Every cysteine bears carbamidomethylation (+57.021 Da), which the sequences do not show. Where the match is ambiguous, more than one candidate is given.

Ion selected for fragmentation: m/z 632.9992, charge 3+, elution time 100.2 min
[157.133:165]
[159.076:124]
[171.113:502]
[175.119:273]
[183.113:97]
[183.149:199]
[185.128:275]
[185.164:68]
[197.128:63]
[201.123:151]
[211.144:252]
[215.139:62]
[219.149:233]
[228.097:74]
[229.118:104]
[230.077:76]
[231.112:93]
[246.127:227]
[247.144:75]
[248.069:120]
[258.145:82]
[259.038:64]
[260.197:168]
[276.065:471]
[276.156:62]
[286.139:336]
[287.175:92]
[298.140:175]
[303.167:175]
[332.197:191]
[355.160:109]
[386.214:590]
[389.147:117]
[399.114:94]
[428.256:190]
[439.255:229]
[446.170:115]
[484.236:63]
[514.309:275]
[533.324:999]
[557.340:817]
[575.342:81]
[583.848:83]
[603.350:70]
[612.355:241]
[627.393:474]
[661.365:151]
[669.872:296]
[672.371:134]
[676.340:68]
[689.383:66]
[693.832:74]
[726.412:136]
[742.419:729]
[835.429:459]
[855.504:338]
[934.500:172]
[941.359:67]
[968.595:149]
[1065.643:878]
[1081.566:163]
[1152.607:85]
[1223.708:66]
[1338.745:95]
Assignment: GLDCLDGTPLIDIKPNR
Conf.: 99%
Molecular formula: C81H137N23O27S | Mass error: -0.9 ppm | Explained intensity: 63% | Backbone bonds with an ion: 14 of 16 | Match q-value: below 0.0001 | From protein: TsaA-like domain-containing protein (SPO2982, Q5LP68) | Position in protein: 128-144 | Observed mass: 1895.976 Da | Residues whose order the peaks leave open: G1-L2, P15-N16
Peak identities: int. GT (159.076) | b2 (171.113) | y1 (175.119) | int. PL-CO (183.149) | int. LD-CO (201.123) | int. PL (211.144) | int. LD (229.118) | int. DC-CO (248.069) | a3 (258.145) | int. DC (276.065) | b3 (286.139) | y3 (386.214) | int. LDC (389.147) | y7++ (428.256) | int. PLID (439.255) | b4 (446.170) | y4 (514.309) | y9++ (533.324) | y10++ (583.848) | y11-H2O++ (603.350) | y11++ (612.355) | y5 (627.393) | y12++ (669.872) | y13++ (726.412) | y6 (742.419) | y7 (855.504) | y8 (968.595) | y9 (1065.643) | y11 (1223.708) | y12 (1338.745)

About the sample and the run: Species listed for the study: Alteromonas macleodii and Ruegeria pomeroyi DSS-3. The sample: strain: DSS-3; material: cells; medium: acetate. Cleavage enzyme: trypsin. Analysis was carried out on Orbitrap Fusion.